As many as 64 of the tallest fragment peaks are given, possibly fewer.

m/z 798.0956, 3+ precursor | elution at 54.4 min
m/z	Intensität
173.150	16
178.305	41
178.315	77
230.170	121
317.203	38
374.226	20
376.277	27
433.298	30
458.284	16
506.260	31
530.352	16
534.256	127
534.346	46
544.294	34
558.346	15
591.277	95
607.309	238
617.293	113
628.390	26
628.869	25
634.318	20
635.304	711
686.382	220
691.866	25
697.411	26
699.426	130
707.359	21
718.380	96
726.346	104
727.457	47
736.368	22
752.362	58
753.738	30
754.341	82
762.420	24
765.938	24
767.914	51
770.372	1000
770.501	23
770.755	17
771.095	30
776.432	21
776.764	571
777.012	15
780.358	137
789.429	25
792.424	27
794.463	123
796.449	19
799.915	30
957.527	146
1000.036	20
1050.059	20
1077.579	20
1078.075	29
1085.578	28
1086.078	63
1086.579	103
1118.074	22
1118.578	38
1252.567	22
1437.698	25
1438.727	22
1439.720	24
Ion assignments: 230.170 = cleaved tag, 376.277 = y1, 433.298 = y2, 530.352 = a4, 534.346 = y3, 558.346 = b4, 697.411 = y4, 718.380 = b9²⁺, 776.764 = parent-CH4SO³⁺, 792.424 = parent-NH3³⁺, 794.463 = y5, 799.915 = b10²⁺, 957.527 = y6
ID: (tmt)-TGGLM(ox)K(tmt)EEDYPYTGK(tmt) [fairly high, 90%]
Modifications: a TMT 6/10/11-plex tag on the N-terminus, oxidation on M5, a TMT 6/10/11-plex tag on K6 and a TMT 6/10/11-plex tag on K15
Calculated monoisotopic mass: 2391.2600 Da
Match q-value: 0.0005
Observed mass: 2391.265 Da
Order taken from the database: T1-L4, M5-D9

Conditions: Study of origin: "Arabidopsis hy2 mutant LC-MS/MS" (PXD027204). Sample organism: Arabidopsis thaliana. The sample: strain: Col-4; material: seedlings; genotype: wild type; medium: half-strength Murashige and Skoog, 1% sucrose, agar; fraction: 5. The protease used was trypsin. The fragmentation method was HCD, and the measurements were made on Orbitrap Fusion Lumos.